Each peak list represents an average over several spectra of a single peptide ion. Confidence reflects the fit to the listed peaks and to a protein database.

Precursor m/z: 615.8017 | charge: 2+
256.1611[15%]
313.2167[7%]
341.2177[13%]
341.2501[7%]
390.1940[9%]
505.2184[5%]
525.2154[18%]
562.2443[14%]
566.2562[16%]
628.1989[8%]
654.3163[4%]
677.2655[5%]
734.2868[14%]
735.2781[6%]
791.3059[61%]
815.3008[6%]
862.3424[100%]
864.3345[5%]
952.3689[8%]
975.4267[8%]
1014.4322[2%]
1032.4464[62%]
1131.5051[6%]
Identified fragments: {"390.1940": "y4", "505.2184": "y5", "562.2443": "y6", "677.2655": "y7", "734.2868": "y8", "791.3059": "y9", "862.3424": "y10", "975.4267": "y11", "1032.4464": "y12", "1131.5051": "y13", "566.2562": "y13++", "256.1611": "b3", "1014.4322": "y12-H2O", "341.2177": "internal-VGIA", "735.2781": "y8 isotope"}
What it could be:
#1 VVGIAGGDGDGDAK - 99%
Chemical formula: C50H83N15O21; Calculated monoisotopic mass: 1229.5888 Da; Explained intensity: 84%; Residues the ladder does not order: G11-K14

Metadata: Organism of origin: Zea mays. Fragmentation by CID.